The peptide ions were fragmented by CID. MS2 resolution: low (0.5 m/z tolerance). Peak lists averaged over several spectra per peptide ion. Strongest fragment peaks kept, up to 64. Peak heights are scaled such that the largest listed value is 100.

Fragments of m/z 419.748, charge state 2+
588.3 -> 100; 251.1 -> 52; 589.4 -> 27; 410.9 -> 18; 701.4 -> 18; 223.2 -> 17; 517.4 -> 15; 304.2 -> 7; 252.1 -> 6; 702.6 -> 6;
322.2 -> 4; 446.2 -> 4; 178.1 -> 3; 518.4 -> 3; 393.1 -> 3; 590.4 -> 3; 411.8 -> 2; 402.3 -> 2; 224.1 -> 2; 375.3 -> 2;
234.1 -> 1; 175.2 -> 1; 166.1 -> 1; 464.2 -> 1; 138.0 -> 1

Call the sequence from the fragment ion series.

Neutral precursor mass: 837.481 Da, from m/z 419.748 at charge 2+.

y series, read from the C-terminus, starting from water plus a proton (19.018):
y ion 517.4: +498.4 = a gap, not read here
y ion 588.3: +70.9 = A
y ion 701.4: +113.1 = L/I
From the final y ion to the whole peptide (MH+): 137.1 = H

b series | from N-terminus | start H+ (1.007):
b2 251.1: +250.1 = perhaps C + F, or C + M(+15.99), or H + L/I, or S + Y (order unknown)
b3 322.2: +71.1 = A
b4 393.1: +70.9 = A
b5 464.2: +71.1 = A
MH+ minus water minus the last b ion: 356.3 = a gap, not read here

Together the steps give HLAAA<gap 356.3>, with each open stretch written as its mass. Leu and Ile weigh the same, so both are written L.

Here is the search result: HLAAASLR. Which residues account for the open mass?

SLR accounts for the 356.3 gap (calc. 356.217).
Whole peptide: calculated 837.482 Da, measured 837.481.

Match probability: 99%
Ions assigned: 223.2 = a2 | 251.1 = b2 | 304.2 = b3-H2O | 322.2 = b3 | 393.1 = b4 | 410.9 = p-H2O++ | 464.2 = b5 | 517.4 = y5 | 518.4 = y5 iso1 | 588.3 = y6 | 589.4 = y6 iso1 | 701.4 = y7 | 702.6 = y7 iso1